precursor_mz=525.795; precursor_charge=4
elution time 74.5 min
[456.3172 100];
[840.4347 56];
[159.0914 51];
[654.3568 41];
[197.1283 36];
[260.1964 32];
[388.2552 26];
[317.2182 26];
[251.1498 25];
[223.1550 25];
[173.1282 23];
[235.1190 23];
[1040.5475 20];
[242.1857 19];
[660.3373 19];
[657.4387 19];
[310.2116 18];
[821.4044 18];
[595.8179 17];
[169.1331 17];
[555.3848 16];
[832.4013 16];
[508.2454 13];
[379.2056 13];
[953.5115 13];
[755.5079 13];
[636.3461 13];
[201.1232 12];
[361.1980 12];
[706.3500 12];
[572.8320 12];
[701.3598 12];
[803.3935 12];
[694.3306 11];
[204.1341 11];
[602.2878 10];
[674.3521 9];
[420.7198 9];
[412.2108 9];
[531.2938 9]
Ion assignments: y2 (260.1964); y3 (317.2182); y4 (388.2552); y6 (654.3568); y7 (840.4347); y7++ (420.7198); y8 (953.5115); y9 (1040.5475); b2 (242.1857); y6-H2O (636.3461); y7-NH3++ (412.2108); internal HIQ (379.2056); immonium W (159.0914)
Likeliest peptide: LKTPHIQELSLWEHAGLK 0.90
Modified residues: none
Calculated monoisotopic mass: 2099.1528 Da
Explained intensity: 39%
Backbone bonds with an ion: 8 of 17
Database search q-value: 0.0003
Protein match: Apolipoprotein B-100 (apoba, A0A1S3SQ44)
Protein positions: 3074-3091
Organism: Salmo salar
Observed mass: 2099.151 Da

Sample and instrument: organism=Salmo salar. Experimental condition: material: blood plasma. Protein digestion was performed with trypsin. Spectrometer: Q Exactive.